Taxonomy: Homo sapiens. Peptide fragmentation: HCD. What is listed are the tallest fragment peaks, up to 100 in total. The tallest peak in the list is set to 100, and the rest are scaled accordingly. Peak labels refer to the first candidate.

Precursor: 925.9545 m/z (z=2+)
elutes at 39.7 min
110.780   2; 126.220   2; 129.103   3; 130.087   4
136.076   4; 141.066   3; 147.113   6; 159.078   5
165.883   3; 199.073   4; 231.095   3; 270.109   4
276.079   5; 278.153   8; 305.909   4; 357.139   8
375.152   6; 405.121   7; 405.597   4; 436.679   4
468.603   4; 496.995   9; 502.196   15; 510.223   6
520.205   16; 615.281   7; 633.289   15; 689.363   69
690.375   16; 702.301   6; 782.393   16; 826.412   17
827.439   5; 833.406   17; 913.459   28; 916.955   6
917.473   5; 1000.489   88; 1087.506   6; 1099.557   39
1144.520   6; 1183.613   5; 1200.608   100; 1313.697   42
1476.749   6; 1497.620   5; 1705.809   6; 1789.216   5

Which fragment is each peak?
129.10 [y1-H2O] | 130.09 [y1-NH3] | 136.08 [imm. Y] | 141.07 [b2-H2O] | 147.11 [y1] | 159.08 [b2] | 270.11 [b3-H2O] | 278.15 [y2] | 357.14 [b4-H2O] | 375.15 [b4] | 520.21 [b5-H2O] | 633.29 [b6-H2O] | 689.36 [y6] | 782.39 [y14^2] | 826.41 [y7] | 833.41 [b8-H2O] | 913.46 [y8] | 916.96 [p-H2O^2] | 1000.49 [y9] | 1099.56 [y10] | 1144.52 [b11-H2O] | 1200.61 [y11] | 1313.70 [y12] | 1476.75 [y13]

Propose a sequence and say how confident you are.
GTESYLTVSSHPNSLMK
Match confidence: 99%
Alternatives: none